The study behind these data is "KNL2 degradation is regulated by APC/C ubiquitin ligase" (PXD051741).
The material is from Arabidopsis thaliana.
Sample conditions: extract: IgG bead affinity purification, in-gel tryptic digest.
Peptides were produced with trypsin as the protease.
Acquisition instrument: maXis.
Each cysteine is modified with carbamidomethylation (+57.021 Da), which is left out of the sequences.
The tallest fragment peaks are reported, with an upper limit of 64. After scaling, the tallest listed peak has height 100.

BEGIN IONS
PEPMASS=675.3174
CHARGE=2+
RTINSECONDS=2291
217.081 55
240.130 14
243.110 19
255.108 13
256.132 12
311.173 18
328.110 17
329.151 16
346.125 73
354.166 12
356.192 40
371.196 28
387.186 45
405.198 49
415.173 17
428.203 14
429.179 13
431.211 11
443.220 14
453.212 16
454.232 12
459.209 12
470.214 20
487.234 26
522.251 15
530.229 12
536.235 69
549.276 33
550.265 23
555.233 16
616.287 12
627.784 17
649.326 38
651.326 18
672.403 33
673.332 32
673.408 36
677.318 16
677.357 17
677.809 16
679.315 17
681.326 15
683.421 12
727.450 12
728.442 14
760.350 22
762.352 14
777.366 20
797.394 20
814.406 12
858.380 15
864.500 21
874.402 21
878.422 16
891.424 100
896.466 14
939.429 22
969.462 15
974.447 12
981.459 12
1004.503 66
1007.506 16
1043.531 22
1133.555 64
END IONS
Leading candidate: SEELNQLMEEK
Reliability: almost certain, 99%
Chemical formula: C55H92N14O23S
Error: +1.6 ppm
Share of listed intensity explained: 50%
Measured neutral mass: 1348.620 Da
Order not fixed by the main ion series: S1-E2, E9-K11
Annotation:
mz,ion
217.08,b2
243.11,internal-NQ
328.11,b3-H2O
346.13,b3
356.19,internal-LNQ
387.19,y3-H2O
405.20,y3
431.21,a4
459.21,b4
487.23,internal-NQLM
536.24,y4
555.23,b5-H2O
649.33,y5
760.35,y6-NH3
777.37,y6
814.41,b7
874.40,y7-NH3
891.42,y7
1004.50,y8
1133.56,y9